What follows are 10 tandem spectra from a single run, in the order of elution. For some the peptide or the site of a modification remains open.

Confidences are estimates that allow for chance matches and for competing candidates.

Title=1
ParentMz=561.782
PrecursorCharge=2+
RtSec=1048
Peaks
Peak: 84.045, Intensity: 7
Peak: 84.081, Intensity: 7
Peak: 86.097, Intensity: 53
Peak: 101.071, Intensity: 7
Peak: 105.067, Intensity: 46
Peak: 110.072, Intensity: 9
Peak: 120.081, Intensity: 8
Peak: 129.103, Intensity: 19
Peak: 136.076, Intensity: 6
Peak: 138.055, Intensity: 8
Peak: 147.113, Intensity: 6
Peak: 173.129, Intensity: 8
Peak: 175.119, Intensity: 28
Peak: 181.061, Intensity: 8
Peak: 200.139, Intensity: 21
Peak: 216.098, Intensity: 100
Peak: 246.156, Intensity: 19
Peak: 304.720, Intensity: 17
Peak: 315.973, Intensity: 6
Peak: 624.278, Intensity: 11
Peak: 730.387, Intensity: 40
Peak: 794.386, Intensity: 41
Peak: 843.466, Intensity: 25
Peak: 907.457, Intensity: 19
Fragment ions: 175.119 -> y1 +R | 624.278 -> y5 | 794.386 -> y7 +GL | 907.457 -> y8 +I | 216.098 -> b2 +SQ | 730.387 -> y7-CH4SO | 843.466 -> y8-CH4SO | 84.045 -> imm. Q-NH3 | 86.097 -> imm. L/I | 101.071 -> imm. Q
Likeliest peptide: SQIGLNTM[Oxidation]SR
Assignment confidence: high

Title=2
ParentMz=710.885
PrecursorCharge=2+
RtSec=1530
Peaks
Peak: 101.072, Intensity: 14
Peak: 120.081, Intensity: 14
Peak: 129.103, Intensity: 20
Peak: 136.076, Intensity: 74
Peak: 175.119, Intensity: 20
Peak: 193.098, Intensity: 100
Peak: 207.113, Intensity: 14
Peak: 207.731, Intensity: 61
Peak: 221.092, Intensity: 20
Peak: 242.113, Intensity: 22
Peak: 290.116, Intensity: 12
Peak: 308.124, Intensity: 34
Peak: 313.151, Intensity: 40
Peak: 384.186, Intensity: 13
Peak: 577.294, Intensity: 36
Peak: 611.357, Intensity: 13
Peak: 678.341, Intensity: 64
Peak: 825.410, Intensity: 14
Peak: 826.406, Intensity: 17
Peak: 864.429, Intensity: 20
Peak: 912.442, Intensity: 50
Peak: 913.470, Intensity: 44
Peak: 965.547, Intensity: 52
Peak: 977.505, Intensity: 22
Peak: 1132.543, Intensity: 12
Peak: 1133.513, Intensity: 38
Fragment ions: none made
Likeliest peptide: none found

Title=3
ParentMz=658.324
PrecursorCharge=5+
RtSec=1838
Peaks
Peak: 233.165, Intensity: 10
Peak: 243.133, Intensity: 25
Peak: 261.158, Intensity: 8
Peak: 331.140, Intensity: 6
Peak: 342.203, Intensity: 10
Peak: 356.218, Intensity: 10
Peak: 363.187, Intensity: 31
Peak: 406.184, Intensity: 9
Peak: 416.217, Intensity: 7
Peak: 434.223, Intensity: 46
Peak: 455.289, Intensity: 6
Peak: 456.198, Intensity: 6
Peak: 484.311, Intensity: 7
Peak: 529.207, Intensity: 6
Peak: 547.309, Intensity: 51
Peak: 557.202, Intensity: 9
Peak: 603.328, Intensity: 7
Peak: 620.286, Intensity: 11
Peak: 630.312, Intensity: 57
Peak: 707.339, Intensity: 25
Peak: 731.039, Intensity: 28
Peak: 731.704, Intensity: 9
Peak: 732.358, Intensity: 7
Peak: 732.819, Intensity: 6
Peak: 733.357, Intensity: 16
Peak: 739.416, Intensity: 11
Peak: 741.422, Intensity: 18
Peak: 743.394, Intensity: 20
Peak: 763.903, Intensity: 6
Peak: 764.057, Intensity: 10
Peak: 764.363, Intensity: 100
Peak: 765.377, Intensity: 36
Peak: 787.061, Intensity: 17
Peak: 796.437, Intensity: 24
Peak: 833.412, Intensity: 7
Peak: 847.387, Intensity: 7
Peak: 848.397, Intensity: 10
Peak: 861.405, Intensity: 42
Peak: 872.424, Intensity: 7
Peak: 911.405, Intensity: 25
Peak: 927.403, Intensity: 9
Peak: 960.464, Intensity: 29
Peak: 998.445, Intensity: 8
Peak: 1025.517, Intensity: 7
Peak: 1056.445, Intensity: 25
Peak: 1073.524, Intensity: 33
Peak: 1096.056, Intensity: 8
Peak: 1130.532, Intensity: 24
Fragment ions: 363.187 -> y3 +SEK | 434.223 -> y4 +A | 547.309 -> y5 +L | 707.339 -> y6 +C[Carbamidomethyl] | 764.363 -> y7 +G | 911.405 -> y8 +M[Oxidation] | 456.198 -> y8 2+ | 998.445 -> y9 +S | 484.311 -> b4 | 741.422 -> b6 +QE | 763.903 -> b13 2+ | 1096.056 -> b20 2+ | 731.039 -> b20 3+ | 764.057 -> b21 3+ +V | 416.217 -> y4-H2O | 872.424 -> y17-H2O 2+ | 243.133 -> internal-IE | 356.218 -> internal-IEI
Likeliest peptide: KIEIQEVNEGKEEPGRPAGEVSM[Oxidation]GC[Carbamidomethyl]LASEK
Assignment confidence: high

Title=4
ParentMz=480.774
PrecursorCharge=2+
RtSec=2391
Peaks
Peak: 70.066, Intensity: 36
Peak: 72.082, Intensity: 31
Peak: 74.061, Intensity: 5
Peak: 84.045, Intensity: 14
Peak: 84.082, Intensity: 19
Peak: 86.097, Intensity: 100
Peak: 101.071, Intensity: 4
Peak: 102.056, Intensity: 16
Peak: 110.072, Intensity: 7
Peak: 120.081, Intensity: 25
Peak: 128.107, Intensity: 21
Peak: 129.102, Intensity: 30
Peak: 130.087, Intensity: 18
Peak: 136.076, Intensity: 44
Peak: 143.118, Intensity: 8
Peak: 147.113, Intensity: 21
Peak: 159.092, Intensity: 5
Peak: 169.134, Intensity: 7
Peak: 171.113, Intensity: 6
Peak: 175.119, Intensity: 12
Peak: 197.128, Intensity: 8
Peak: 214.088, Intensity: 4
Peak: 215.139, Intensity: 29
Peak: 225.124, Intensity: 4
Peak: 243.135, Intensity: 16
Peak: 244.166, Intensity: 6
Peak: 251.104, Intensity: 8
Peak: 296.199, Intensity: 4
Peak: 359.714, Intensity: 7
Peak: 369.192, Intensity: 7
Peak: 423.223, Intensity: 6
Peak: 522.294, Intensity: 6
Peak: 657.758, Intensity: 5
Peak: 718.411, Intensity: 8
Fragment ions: 147.113 -> y1 +K | 423.223 -> y3 +FE | 522.294 -> y4 +V | 718.411 -> y6 +PV | 359.714 -> y6 2+ | 243.135 -> b2 +LE | 129.102 -> y1-H2O | 130.087 -> y1-NH3 | 225.124 -> b2-H2O | 215.139 -> a2 | 169.134 -> internal-PV-CO | 197.128 -> internal-PV | 296.199 -> internal-PVV | 70.066 -> imm. P | 72.082 -> imm. V | 84.045 -> imm. E-H2O | 84.082 -> imm. K-NH3 | 86.097 -> imm. L/I | 102.056 -> imm. E | 120.081 -> imm. F
Likeliest peptide: LEPVVFEK
Assignment confidence: low

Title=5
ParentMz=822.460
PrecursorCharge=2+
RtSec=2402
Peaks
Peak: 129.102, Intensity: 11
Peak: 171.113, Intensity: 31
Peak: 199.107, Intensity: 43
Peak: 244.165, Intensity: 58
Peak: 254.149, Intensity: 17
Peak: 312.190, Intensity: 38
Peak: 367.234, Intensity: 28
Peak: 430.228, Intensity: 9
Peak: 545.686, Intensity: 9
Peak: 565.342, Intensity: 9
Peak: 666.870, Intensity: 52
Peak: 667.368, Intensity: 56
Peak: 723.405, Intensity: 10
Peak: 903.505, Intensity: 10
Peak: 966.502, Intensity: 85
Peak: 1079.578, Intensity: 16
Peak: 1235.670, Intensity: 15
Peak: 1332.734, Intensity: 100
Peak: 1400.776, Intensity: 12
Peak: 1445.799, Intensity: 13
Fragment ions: 244.165 -> y2 +PK | 430.228 -> y4 +GE | 966.502 -> y9 | 1079.578 -> y10 +I | 1235.670 -> y12 +GV | 1332.734 -> y13 +P | 666.870 -> y13 2+ | 1445.799 -> y14 +L | 723.405 -> y14 2+ | 199.107 -> b2 +TP | 312.190 -> b3 +L | 565.342 -> b6 +PGV | 129.102 -> y1-H2O | 171.113 -> a2 | 254.149 -> internal-PGV | 367.234 -> internal-LPGV | 667.368 -> y13 2+ iso1
Likeliest peptide: TPLPGVIPARPDGEPK
Assignment confidence: high

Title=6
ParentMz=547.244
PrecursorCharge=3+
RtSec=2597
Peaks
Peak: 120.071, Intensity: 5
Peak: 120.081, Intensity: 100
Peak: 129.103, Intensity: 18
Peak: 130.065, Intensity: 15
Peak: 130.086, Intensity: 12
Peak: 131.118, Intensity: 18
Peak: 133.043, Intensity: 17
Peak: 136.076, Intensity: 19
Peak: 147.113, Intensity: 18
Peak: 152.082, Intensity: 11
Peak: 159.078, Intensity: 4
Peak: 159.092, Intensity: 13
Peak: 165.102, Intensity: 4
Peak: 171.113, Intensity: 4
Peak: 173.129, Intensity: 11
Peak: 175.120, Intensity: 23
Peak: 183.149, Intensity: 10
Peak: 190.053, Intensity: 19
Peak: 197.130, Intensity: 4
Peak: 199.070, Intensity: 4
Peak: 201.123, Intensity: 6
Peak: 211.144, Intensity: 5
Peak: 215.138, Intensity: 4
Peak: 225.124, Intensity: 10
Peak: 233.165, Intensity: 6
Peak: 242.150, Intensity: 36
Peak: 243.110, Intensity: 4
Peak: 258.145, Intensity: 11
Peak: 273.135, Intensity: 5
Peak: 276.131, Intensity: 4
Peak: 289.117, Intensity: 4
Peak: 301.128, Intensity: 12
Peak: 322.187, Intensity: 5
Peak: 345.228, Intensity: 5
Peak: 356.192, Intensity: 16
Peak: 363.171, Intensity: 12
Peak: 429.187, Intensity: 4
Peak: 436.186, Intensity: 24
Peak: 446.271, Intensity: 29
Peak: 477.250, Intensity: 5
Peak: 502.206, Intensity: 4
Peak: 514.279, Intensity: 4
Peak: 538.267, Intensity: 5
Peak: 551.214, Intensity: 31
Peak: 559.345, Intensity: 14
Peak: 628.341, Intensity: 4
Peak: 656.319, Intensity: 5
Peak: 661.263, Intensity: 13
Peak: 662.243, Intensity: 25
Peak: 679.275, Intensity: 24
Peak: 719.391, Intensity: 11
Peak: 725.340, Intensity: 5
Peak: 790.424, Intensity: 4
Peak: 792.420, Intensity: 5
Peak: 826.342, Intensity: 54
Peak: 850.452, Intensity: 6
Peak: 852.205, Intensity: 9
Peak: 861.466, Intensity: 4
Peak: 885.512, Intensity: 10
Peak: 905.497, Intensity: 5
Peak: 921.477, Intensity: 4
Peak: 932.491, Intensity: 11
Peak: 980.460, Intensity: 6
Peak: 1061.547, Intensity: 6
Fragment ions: 147.113 -> y1 +K | 436.186 -> y3 +C[Carbamidomethyl]E | 551.214 -> y4 +D | 679.275 -> y5 +Q | 826.342 -> y6 +F | 242.150 -> b2 +LQ | 356.192 -> b3 +N | 656.319 -> b5 +WN | 129.103 -> y1-H2O | 130.086 -> y1-NH3 | 258.145 -> y2-H2O | 130.065 -> y2-NH3 2+ | 661.263 -> y5-H2O | 662.243 -> y5-NH3 | 225.124 -> b2-NH3 | 725.340 -> b6-H2O | 159.078 -> internal-SA | 243.110 -> internal-QN | 273.135 -> internal-NW-CO | 301.128 -> internal-NW | 429.187 -> internal-QNW | 502.206 -> internal-NWNS | 120.081 -> imm. F | 133.043 -> imm. C(cam) | 159.092 -> imm. W
Likeliest peptide: LQNWNSAFQDC[Carbamidomethyl]EK
Assignment confidence: very high
Likely interfering peptide: LQISHEAAAC[Carbamidomethyl]ITGLR (3+), giving 175.120 -> y1 | 345.228 -> y3 | 446.271 -> y4 | 719.391 -> y6 | 790.424 -> y7 | 861.466 -> y8 | 921.477 -> b9 | 1061.547 -> y10

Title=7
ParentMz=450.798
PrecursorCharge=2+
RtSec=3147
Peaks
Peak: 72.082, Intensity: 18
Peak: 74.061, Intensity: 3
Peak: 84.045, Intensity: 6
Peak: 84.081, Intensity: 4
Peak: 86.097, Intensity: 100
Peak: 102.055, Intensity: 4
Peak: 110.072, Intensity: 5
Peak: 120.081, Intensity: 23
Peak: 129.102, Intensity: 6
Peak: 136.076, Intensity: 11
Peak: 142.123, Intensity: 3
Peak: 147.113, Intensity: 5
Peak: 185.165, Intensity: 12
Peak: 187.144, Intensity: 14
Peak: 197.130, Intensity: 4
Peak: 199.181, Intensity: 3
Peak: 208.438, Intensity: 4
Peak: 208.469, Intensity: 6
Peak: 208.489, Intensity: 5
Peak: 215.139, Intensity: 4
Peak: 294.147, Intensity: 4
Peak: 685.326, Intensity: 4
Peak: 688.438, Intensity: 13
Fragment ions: none made
Likeliest peptide: unknown

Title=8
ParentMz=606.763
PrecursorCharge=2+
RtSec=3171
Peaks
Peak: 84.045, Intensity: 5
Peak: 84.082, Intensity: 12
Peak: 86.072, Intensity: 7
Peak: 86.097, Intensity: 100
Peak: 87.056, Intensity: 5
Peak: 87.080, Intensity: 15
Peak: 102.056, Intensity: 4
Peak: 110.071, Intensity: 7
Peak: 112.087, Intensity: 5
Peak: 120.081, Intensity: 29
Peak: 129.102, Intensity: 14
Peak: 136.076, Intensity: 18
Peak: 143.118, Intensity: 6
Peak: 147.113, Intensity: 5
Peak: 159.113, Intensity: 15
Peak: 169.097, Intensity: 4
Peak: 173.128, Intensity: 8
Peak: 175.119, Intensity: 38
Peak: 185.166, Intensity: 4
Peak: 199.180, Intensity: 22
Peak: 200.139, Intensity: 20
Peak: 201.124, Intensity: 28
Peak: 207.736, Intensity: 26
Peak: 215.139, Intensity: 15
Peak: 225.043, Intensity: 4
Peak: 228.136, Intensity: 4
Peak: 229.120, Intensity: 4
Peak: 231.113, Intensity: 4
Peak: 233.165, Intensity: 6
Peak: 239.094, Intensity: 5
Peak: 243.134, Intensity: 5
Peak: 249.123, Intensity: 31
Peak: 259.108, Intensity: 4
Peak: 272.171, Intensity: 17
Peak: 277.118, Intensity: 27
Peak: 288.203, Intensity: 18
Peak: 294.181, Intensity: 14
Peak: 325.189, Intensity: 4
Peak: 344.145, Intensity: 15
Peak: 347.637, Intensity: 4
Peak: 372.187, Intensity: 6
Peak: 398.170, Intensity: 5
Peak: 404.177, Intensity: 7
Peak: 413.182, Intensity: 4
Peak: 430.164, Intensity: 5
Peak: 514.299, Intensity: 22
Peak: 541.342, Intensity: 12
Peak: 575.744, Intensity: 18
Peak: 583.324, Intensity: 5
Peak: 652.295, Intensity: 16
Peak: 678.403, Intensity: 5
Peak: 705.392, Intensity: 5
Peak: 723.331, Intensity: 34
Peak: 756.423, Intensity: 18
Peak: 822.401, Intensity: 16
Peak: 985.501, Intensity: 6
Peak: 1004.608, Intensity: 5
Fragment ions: none made
Likeliest peptide: none found

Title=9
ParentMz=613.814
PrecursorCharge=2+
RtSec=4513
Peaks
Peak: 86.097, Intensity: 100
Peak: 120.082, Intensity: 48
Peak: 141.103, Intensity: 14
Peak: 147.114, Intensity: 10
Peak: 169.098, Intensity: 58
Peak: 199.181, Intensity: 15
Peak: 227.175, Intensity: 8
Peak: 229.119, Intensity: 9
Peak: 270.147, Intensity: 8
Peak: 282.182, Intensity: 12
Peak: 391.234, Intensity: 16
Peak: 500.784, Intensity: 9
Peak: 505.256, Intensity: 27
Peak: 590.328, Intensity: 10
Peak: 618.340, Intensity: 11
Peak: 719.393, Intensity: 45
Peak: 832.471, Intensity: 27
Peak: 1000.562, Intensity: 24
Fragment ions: 147.114 -> y1 +K | 391.234 -> y3 +PF | 590.328 -> y6 +GAA | 229.119 -> b2 +LD | 141.103 -> internal-AP-CO | 169.098 -> internal-AP | 86.097 -> imm. L/I | 120.082 -> imm. F
Likeliest peptide: LDFNFGAAPFK
Assignment confidence: moderate

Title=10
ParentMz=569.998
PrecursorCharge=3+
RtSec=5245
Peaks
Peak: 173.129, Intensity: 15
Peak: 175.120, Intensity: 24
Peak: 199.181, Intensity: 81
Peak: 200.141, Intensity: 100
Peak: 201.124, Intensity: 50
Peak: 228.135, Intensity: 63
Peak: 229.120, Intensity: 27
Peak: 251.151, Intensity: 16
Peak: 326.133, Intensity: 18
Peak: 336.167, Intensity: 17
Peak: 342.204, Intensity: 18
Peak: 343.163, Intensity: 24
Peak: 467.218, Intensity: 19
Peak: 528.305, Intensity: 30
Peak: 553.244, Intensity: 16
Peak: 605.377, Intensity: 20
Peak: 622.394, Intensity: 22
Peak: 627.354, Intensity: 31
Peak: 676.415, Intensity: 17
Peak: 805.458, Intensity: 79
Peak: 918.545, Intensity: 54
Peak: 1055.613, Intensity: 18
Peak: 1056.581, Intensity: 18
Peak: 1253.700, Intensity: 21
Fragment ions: none made
Likeliest peptide: unknown

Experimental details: The biological material was derived from Homo sapiens. Proteolysis: trypsin. Which instrument and fragmentation? Q Exactive HF and HCD.